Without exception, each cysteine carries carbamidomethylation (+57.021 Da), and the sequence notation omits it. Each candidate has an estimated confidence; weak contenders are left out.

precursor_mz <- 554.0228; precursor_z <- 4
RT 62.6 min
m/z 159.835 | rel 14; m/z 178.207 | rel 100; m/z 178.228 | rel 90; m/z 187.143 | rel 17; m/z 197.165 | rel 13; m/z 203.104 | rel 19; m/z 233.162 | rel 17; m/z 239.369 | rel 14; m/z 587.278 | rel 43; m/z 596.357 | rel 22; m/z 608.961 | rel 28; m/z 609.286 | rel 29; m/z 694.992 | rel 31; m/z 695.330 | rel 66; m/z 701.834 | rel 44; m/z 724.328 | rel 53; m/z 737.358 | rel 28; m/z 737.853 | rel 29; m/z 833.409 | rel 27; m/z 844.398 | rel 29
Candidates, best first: {"LQFHDVAGDIFHQQCK[GG]R": "90%"}
Calculated monoisotopic mass: 2212.0596 Da
Precursor mass error: +1.1 ppm
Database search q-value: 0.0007
Protein match: Glucose-6-phosphate 1-dehydrogenase (G6PD, P11413)
Species: Homo sapiens
Observed mass: 2212.062 Da
Order not shown by the fragments: L1-F3, H4-V6, G8-H12, Q13-R17
Fragment ions: 608.961 is y14 3+, 701.834 is y10 2+, 737.358 is y11 2+, 737.853 is y11 2+ isotope, 833.409 is y5

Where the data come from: The sample was prepared from Homo sapiens. Conditions of this sample: strain: HEK293T; material: cells; extract: K-ε-GG ubiquitin remnant peptide enrichment. Enzymatic digestion was performed using trypsin. Precursors were fragmented using HCD; instrument: Orbitrap Fusion Lumos.